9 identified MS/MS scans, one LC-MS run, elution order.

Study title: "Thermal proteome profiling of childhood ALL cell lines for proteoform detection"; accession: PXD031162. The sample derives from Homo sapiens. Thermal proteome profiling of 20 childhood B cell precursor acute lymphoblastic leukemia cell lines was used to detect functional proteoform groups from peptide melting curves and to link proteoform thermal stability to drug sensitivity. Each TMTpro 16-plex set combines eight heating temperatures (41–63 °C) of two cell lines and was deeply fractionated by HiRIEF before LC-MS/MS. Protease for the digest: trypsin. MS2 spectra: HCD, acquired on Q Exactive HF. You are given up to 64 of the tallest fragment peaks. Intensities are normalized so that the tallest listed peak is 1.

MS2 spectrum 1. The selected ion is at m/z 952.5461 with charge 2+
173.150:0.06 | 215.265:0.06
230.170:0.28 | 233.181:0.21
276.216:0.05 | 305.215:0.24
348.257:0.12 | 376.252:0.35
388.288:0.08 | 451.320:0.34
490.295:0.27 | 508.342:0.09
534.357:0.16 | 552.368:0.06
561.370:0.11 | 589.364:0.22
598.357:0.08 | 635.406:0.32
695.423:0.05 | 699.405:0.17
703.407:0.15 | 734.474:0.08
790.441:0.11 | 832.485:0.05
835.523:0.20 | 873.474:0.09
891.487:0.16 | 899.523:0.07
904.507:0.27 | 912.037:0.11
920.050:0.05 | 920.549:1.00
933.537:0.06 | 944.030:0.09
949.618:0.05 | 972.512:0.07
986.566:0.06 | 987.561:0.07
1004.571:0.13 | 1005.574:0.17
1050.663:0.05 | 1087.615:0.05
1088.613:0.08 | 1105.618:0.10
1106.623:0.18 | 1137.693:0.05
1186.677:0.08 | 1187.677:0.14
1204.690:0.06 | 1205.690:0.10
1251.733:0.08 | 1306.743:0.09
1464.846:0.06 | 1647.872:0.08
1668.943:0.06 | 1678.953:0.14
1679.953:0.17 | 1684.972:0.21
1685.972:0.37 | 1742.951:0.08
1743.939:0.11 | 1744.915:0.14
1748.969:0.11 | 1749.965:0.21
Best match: (tmtpro)-ANVNSTITVTM(ox)K(tmtpro) with an M+1 precursor 0.99
Theoretical neutral mass: 1902.0741 Da; Bond coverage: 11 of 11; Species: Homo sapiens; Precursor neutral mass: 1903.078 Da (M+1 peak)
Peak assignments: 920.549: parent-64^2+i, 376.252: b1, 451.320: y1, 635.406: y3-64, 490.295: b2, 305.215: cleaved tag, 589.364: b3, 835.523: y5-64, 1106.623: b8+i, 1005.574: b7+i, 699.405: y3, 891.487: b6, 534.357: y2-64, 703.407: b4, 1187.677: b9-18+i, 1004.571: b7, 348.257: a1, 790.441: b5, 561.370: a3, 1205.690: b9+i, 1105.618: b8, 873.474: b6-18, 734.474: y4-64, 1088.613: b8-18+i, 1186.677: b9-18, 598.357: y2, 987.561: b7-18+i, 899.523: y5, 986.566: b7-18, 1204.690: b9, 1087.615: b8-18, 920.050: parent-64^2

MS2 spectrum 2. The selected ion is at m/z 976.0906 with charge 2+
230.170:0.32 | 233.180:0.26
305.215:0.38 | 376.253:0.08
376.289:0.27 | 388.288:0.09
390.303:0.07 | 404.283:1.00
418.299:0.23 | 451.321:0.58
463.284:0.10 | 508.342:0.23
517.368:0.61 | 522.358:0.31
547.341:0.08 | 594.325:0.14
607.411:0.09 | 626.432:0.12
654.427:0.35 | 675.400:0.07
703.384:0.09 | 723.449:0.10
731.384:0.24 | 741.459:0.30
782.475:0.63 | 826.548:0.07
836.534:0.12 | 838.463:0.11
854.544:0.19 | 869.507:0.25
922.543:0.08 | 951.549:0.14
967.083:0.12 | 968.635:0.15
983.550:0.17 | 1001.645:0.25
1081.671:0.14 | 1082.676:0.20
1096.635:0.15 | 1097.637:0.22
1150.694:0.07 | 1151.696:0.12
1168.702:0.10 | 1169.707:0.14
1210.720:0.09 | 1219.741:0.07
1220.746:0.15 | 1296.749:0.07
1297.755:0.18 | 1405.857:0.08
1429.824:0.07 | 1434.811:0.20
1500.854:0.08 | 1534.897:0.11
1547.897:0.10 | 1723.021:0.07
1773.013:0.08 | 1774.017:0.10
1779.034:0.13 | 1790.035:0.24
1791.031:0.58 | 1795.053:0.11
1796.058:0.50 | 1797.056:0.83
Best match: (tmtpro)-VIHSILNSPYAK(tmtpro) with an M+1 precursor 0.99
Theoretical neutral mass: 1949.1595 Da; Bond coverage: 10 of 11; Precursor neutral mass: 1950.167 Da (M+1 peak)
Peak assignments: 404.283: b1, 782.475: y4, 517.368: b2, 451.321: y1, 305.215: cleaved tag, 654.427: b3, 522.358: y2, 741.459: b4, 376.289: a1, 869.507: y5, 1097.637: y7+i, 1082.676: b7+i, 854.544: b5, 1297.755: y9+i, 983.550: y6, 1096.635: y7, 1169.707: b8+i, 1081.671: b7, 1151.696: b8-18+i, 626.432: a3, 967.083: parent-17^2, 836.534: b5-18, 1168.702: b8, 723.449: b4-18, 1296.749: y9, 1150.694: b8-18, 826.548: a5

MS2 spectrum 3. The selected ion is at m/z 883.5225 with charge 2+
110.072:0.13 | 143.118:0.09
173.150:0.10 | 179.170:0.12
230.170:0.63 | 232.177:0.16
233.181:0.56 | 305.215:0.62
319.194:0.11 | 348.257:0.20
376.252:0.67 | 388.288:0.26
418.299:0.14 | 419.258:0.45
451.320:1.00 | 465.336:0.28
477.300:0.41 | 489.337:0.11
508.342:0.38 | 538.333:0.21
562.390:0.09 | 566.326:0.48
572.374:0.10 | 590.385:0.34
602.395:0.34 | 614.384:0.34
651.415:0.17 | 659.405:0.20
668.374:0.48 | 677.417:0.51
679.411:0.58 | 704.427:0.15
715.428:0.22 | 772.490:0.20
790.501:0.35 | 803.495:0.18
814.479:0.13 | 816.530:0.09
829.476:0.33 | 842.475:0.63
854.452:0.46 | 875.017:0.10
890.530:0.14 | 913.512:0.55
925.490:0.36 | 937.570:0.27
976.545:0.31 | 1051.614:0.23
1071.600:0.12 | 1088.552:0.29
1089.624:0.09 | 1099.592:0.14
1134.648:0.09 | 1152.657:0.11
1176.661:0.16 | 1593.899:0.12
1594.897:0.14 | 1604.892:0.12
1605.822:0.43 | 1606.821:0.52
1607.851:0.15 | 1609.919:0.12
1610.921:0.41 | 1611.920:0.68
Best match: (tmtpro)-ATLSLFNTYK(tmtpro) 0.99
Theoretical neutral mass: 1765.0271 Da; Precursor mass error: +1.9 ppm; Bond coverage: 9 of 9; Species: Homo sapiens; Precursor neutral mass: 1765.030 Da; Peptide ends: one end was not made by the enzyme
Peak assignments: 451.320: y1, 376.252: b1, 305.215: cleaved tag, 677.417: b4, 477.300: b2, 790.501: b5, 590.385: b3, 614.384: y2, 829.476: y4, 976.545: y5, 937.570: b6, 1051.614: b7, 715.428: y3, 348.257: a1, 659.405: b4-18, 772.490: b5-18, 1176.661: y7, 1152.657: b8, 875.017: parent-17^2, 572.374: b3-18, 562.390: a3, 1089.624: y6, 1134.648: b8-18

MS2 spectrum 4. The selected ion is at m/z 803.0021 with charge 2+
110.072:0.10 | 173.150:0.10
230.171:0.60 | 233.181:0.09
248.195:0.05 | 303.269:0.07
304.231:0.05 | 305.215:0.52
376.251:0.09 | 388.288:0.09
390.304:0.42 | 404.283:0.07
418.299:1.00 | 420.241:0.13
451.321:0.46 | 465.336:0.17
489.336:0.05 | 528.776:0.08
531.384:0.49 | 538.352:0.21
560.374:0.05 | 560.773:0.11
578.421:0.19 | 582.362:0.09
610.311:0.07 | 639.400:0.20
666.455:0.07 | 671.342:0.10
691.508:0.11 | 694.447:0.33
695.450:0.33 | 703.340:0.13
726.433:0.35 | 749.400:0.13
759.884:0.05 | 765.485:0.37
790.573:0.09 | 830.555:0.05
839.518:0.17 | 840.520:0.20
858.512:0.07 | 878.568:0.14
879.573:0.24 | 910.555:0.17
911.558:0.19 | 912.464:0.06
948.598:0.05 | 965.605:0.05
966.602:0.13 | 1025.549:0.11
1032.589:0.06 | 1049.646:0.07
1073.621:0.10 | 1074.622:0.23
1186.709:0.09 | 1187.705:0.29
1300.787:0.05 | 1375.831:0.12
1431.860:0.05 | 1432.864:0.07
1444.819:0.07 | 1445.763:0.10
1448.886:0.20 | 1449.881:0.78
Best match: (tmtpro)-ILYALSTSK(tmtpro) with an M+1 precursor 0.99
Theoretical neutral mass: 1602.9842 Da; Bond coverage: 8 of 8; Species: Homo sapiens; Precursor neutral mass: 1603.990 Da (M+1 peak)
Peak assignments: 418.299: b1, 305.215: cleaved tag, 531.384: b2, 451.321: y1, 390.304: a1, 765.485: b4, 726.433: y4, 695.450: b3+i, 694.447: b3, 1187.705: y8+i, 879.573: b5+i, 1074.622: y7+i, 538.352: y2, 639.400: y3, 840.520: y5+i, 911.558: y6+i, 910.555: y6, 839.518: y5, 878.568: b5, 966.602: b6+i, 1073.621: y7, 1186.709: y8, 666.455: a3, 965.605: b6

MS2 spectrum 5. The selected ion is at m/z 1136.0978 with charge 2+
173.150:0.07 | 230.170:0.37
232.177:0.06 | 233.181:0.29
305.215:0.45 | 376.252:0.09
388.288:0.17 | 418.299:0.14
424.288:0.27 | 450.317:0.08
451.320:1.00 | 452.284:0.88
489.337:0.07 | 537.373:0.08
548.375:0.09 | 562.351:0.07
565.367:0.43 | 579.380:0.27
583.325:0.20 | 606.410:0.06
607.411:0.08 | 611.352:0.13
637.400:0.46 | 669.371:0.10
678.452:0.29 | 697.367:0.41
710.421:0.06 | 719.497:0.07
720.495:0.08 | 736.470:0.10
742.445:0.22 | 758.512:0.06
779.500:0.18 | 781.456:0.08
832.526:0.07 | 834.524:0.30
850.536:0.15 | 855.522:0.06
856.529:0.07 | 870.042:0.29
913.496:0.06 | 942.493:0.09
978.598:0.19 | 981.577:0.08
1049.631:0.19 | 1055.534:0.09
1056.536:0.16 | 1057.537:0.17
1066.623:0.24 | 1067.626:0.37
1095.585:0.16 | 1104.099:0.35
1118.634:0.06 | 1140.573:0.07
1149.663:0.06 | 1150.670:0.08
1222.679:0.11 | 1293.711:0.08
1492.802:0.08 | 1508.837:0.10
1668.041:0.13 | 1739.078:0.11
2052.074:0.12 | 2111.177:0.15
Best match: (tmtpro)-FMNPFNM(ox)PNLYQK(tmtpro) with an M+3 precursor 0.98
Theoretical neutral mass: 2267.1728 Da; Bond coverage: 9 of 12; Species: Homo sapiens; Precursor neutral mass: 2270.181 Da (M+3 peak)
Peak assignments: 451.320: y1, 452.284: b1, 305.215: cleaved tag, 697.367: b3, 1067.626: y6+i, 579.380: y2, 424.288: a1, 1066.623: y6, 742.445: y3, 583.325: b2, 1057.537: b6+2i, 1056.536: b6+i, 669.371: a3, 1055.534: b6, 1150.670: y7-64+i, 856.529: y4+i, 562.351: y2-17, 1149.663: y7-64, 855.522: y4

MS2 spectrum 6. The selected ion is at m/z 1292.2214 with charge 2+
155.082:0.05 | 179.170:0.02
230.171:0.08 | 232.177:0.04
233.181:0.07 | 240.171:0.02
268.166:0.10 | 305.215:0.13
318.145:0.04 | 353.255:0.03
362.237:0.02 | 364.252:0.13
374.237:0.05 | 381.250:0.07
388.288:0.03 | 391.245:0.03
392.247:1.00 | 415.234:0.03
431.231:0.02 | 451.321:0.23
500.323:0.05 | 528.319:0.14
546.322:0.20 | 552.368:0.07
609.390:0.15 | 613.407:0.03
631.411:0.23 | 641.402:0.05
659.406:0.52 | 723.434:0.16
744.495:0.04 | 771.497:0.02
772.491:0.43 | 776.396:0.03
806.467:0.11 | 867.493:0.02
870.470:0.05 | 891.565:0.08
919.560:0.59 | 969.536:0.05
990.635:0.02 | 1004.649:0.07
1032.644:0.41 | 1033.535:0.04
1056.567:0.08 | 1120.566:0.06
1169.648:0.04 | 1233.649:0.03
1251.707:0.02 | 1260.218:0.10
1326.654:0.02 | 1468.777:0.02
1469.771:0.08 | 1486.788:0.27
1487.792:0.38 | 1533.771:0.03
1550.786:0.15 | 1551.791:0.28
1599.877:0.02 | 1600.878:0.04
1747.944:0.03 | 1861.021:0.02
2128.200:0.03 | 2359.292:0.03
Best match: (tmtpro)-SPGIIFIPGYLSYM(ox)NGTK(tmtpro) with an M+1 precursor 0.99
Theoretical neutral mass: 2581.4111 Da; Bond coverage: 14 of 17; Species: Homo sapiens; Precursor neutral mass: 2582.428 Da (M+1 peak)
Peak assignments: 392.247: b1, 919.560: b6, 659.406: b4, 772.491: b5, 1032.644: b7, 1487.792: y11-64+i, 1551.791: y11+i, 1486.788: y11-64, 631.411: a4, 451.321: y1, 546.322: b3, 723.434: y4, 1550.786: y11, 609.390: y3, 528.319: int. PGIIF, 364.252: a1, 305.215: cleaved tag, 806.467: y5-64, 268.166: int. PGI, 891.565: a6, 1056.567: y7-64, 552.368: y2, 1004.649: a7, 381.250: int. PGII, 1120.566: y7, 870.470: y5, 641.402: b4-18, 969.536: y6-64, 155.082: int. PG, 1169.648: y8-64, 744.495: a5, 1600.878: y12-64+i, 1033.535: y6, 318.145: int. PGY, 1533.771: y11-17, 1233.649: y8, 415.234: int. FIPG, 1599.877: y12-64, 431.231: int. IPGY

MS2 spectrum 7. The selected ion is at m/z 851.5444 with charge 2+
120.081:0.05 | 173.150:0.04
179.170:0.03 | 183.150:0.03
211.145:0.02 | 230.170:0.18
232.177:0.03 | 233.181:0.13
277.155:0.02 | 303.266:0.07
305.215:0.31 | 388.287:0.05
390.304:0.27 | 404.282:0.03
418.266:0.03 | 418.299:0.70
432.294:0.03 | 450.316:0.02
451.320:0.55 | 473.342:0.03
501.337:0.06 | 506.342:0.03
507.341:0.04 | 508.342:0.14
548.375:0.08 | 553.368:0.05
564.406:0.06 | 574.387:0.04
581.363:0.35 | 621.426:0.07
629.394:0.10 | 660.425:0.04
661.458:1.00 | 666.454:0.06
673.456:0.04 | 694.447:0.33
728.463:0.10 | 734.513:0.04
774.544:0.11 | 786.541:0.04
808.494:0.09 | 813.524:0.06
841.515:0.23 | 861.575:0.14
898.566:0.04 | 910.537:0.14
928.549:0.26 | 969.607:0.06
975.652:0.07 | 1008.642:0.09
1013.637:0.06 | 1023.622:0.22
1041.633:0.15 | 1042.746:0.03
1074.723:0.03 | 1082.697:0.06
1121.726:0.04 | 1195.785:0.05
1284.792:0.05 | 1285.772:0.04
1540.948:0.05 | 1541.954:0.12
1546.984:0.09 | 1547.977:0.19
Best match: (tmtpro)-IYLFSLPIK(tmtpro) 0.99
Theoretical neutral mass: 1701.0726 Da; Precursor mass error: +1.0 ppm; Bond coverage: 8 of 8; Species: Homo sapiens; Precursor neutral mass: 1701.074 Da; Peptide ends: one end was not made by the enzyme
Peak assignments: 661.458: y3, 418.299: b1, 451.320: y1, 581.363: b2, 694.447: b3, 305.215: cleaved tag, 390.304: a1, 928.549: b5, 841.515: b4, 1023.622: b6-18, 1041.633: b6, 910.537: b5-18, 861.575: y5, 774.544: y4, 1008.642: y6, 666.454: a3, 1013.637: a6, 564.406: y2, 813.524: a4, 553.368: a2, 1284.792: y8, 120.081: immonium F, 1121.726: y7, 183.150: int. LP-28, 277.155: int. YL, 211.145: int. LP

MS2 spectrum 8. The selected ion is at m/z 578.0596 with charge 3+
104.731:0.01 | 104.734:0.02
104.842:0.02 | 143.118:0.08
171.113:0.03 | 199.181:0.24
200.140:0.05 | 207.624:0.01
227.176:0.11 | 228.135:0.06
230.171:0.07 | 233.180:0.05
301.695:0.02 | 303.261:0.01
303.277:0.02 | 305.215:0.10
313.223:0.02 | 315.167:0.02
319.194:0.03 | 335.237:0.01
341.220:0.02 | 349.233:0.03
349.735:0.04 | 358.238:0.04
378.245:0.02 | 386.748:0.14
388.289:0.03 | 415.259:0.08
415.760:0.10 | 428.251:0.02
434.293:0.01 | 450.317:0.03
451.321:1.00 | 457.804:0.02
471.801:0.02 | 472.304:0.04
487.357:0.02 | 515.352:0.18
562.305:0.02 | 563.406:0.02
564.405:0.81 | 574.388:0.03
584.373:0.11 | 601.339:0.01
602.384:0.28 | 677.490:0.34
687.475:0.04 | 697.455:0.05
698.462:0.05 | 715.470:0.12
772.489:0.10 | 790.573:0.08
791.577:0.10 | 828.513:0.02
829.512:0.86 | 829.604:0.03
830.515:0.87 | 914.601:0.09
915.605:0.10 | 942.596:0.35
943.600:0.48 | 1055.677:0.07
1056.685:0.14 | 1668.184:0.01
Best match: (tmtpro)-PLSIGGIIILK(tmtpro) 0.99
Theoretical neutral mass: 1731.1519 Da; Precursor mass error: +2.9 ppm; Bond coverage: 9 of 10; Species: Homo sapiens; Precursor neutral mass: 1731.157 Da
Peak assignments: 451.321: y1, 830.515: b6+i, 829.512: b6, 564.405: y2, 942.596: b7, 677.490: y3, 602.384: b3, 199.181: int. II-28, 515.352: b2, 715.470: b4, 227.176: int. II, 584.373: b3-18, 305.215: cleaved tag, 772.489: b5, 915.605: a7+i, 914.601: a7, 790.573: y4, 143.118: int. IG-28, 1055.677: b8, 228.135: int. IGG, 697.455: b4-18, 687.475: a4, 574.388: a3, 171.113: int. IG, 487.357: a2, 315.167: int. SIGG, 341.220: int. IGGI, 434.293: y1-17

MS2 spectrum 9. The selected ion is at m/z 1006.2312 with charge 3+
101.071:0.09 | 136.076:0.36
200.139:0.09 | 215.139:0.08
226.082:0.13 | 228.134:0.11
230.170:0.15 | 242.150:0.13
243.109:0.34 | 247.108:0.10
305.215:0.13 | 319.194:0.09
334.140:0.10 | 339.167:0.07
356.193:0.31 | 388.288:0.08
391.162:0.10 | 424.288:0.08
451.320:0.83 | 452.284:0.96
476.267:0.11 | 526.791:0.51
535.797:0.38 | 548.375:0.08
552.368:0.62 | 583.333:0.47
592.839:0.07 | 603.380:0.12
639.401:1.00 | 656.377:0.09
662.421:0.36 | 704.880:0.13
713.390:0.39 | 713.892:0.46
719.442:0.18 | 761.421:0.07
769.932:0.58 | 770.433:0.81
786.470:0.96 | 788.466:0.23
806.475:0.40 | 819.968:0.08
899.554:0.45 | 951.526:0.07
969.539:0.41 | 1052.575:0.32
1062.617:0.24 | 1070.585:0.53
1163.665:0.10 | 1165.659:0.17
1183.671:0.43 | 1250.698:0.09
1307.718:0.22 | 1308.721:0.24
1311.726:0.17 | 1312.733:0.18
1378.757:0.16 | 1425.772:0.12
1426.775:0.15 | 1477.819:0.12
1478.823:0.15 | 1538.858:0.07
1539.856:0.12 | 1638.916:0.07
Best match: (tmtpro)-FPLGSYTIQNIVAGSTYLFSTK(tmtpro) with an M+1 precursor 0.99
Theoretical neutral mass: 3014.6614 Da; Bond coverage: 20 of 21; Species: Homo sapiens; Precursor neutral mass: 3015.672 Da (M+1 peak)
Peak assignments: 639.401: y3, 786.470: y4, 452.284: b1, 451.320: y1, 552.368: y2, 1070.585: b7, 899.554: y5, 1183.671: b8, 969.539: b6, 806.475: b5, 136.076: immonium Y, 662.421: b3, 243.109: int. QN, 1052.575: b7-18, 356.193: int. IQN, 1062.617: y6, 1308.721: y9+i, 788.466: b5-18, 1307.718: y9, 719.442: b4, 1312.733: b9+i, 1311.726: b9, 1165.659: b8-18, 1378.757: y10, 1478.823: y11+i, 1426.775: b10+i, 305.215: cleaved tag, 242.150: int. IQ, 1477.819: y11, 1425.772: b10, 1539.856: b11+i, 228.134: int. NI, 1163.665: y7, 200.139: int. NI-28, 101.071: immonium Q, 1250.698: y8, 424.288: a1, 215.139: int. TI, 951.526: b6-18, 1538.858: b11